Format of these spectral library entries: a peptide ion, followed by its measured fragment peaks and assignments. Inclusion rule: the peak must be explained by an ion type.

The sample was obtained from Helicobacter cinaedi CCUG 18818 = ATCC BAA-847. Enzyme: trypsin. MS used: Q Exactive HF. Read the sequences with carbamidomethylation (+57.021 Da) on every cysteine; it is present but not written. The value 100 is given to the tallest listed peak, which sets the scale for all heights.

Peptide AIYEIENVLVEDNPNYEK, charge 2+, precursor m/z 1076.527
<peaks>
129.102=6 y1-18,
136.076=60 Y immonium,
147.113=7 y1,
157.133=24 a2,
185.128=27 b2,
212.103=16 int. NP,
243.134=10 int. EI,
244.093=7 int. EN,
258.144=10 y2-18,
265.118=14 int. YE-28,
276.155=9 y2,
277.155=5 int. IY,
293.113=75 int. YE,
343.162=9 int. ENV,
348.192=35 b3,
357.177=9 int. IEN,
375.166=13 int. PNY,
406.197=30 int. IYE,
439.218=20 y3,
449.239=18 a4,
456.244=11 int. IENV,
477.234=69 b4,
504.208=17 int. PNYE,
536.239=5 y4-17,
553.266=8 y4,
562.325=7 a5,
590.320=14 b5,
633.288=15 y5-17,
650.314=100 y5,
719.361=12 b6,
747.332=8 y6-17,
764.356=46 y6,
816.383=9 b7-17,
833.405=8 b7,
879.383=28 y7,
915.447=7 b8-17,
932.472=24 b8,
990.416=9 y8-18,
1008.427=49 y8,
1107.495=43 y9,
1220.579=62 y10,
1319.647=12 y11,
1433.689=13 y12,
1562.733=13 y13
</peaks>
Confidence: 0.99

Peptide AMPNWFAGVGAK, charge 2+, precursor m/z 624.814
<peaks>
120.081=21 F immonium,
129.102=24 y1-18,
130.086=10 y1-17,
147.113=22 y1,
159.092=10 W immonium,
175.090=54 a2,
184.108=27 int. PN-28,
200.140=6 y2-18,
201.123=5 y2-17,
203.085=11 b2,
212.103=99 int. PN,
218.150=10 y2,
273.135=7 int. NW-28,
275.171=37 y3,
301.130=5 int. NW,
374.241=14 y4,
398.183=33 int. PNW,
431.261=57 y5,
448.198=5 int. NWF,
502.298=86 y6,
515.264=19 y10-17^2,
523.774=40 y10^2,
545.249=6 int. PNWF,
616.292=6 int. PNWFA,
649.367=90 y7,
673.309=7 int. PNWFAG,
835.445=100 y8,
932.470=16 y9-17,
949.487=79 y9,
1046.539=49 y10
</peaks>
Confidence: 0.99